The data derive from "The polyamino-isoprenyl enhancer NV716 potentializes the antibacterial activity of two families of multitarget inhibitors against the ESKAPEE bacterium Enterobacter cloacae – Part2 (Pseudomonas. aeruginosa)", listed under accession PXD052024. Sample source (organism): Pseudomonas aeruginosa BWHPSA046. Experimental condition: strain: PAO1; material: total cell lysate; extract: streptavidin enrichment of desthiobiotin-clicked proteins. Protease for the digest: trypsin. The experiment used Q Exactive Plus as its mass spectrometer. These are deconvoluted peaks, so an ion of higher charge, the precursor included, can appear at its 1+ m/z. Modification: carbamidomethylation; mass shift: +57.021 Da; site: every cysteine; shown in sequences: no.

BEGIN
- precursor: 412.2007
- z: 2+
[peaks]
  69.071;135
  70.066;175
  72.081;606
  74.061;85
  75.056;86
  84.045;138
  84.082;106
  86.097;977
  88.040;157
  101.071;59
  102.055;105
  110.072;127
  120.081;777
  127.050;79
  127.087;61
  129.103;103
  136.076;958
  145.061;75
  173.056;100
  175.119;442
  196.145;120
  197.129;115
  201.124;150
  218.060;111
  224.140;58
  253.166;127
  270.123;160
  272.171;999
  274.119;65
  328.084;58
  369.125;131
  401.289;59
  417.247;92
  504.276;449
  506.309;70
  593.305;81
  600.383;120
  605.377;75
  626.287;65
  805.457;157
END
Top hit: DGFSLER
Reliability: 90%
Modified residues: none
Theoretical neutral mass: 822.3872 Da
Share of listed intensity explained: 38%
Observed mass: 822.387 Da
Fragment assignments: 175.119 = y1 +R | 417.247 = y3 +LE | 504.276 = y4 +S | 173.056 = b2 +DG | 88.040 = a1 | 145.061 = a2 | 84.045 = imm(E-H2O) | 86.097 = imm(L/I) | 102.055 = imm(E) | 120.081 = imm(F)